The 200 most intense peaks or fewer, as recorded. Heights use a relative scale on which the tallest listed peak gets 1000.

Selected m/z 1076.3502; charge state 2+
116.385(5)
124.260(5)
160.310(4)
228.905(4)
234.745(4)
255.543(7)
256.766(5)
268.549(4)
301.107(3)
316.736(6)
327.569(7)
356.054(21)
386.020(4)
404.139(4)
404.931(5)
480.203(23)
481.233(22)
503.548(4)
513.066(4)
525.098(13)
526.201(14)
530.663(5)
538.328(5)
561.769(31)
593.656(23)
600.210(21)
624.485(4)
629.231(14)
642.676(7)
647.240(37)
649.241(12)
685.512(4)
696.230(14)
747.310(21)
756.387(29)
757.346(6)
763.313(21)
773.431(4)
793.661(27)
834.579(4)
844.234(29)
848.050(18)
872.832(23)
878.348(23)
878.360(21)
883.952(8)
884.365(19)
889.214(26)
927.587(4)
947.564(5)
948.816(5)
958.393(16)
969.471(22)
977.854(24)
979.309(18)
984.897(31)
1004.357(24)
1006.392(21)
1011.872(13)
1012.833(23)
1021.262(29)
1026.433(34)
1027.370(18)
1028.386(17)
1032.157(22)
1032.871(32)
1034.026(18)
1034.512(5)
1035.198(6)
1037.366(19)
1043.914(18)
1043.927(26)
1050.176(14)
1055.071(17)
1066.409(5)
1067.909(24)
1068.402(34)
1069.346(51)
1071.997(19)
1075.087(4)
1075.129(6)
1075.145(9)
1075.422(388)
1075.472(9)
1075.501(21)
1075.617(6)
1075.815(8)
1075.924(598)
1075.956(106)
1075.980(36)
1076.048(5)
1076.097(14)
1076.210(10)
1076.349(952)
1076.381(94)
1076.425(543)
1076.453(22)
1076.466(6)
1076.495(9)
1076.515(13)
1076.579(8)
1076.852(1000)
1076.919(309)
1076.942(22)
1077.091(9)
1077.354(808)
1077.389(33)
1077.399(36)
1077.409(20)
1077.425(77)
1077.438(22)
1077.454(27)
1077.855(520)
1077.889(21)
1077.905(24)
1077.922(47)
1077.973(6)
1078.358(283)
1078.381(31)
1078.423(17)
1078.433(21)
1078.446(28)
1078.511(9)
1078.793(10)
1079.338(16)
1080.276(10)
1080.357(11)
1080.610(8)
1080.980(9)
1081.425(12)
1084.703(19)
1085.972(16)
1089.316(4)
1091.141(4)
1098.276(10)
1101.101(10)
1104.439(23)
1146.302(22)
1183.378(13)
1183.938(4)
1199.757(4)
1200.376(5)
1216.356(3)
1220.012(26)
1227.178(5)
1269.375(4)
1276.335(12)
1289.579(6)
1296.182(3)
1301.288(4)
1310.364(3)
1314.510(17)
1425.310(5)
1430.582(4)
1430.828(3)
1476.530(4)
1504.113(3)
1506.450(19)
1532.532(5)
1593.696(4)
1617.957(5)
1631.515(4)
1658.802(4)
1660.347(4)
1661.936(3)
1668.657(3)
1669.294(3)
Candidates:
#1 GHMC(cam)Y(ph)C(cam)C(cam)PEMVEY(ph)QK - 90%
Modified residues: carbamidomethylation on C4, phosphorylation on Y5, carbamidomethylation on C6, carbamidomethylation on C7 and phosphorylation on Y13; Formula: C82H124N22O32P2S5; Monoisotopic mass: 2150.6831 Da; Precursor error: +1.3 ppm; Matched intensity: 14%; Protein's organism: Homo sapiens; Neutral mass: 2150.686 Da; Stretches of unproven order: G1-H2, M3-C6, C7-P8, E9-V11, E12-K15
What each peak is: [(629.231, "y4-18"), (647.240, "y4"), (889.214, "b6"), (979.309, "y13(2+)"), (1006.392, "y7"), (1027.370, "precursor-98(2+)"), (1076.349, "precursor(2+)"), (1146.302, "b8")]

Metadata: Material from Homo sapiens was analysed. Experimental condition: strain: HEK293T; material: cell lysate; extract: TiO2 phosphopeptide enrichment. The digest was prepared with trypsin.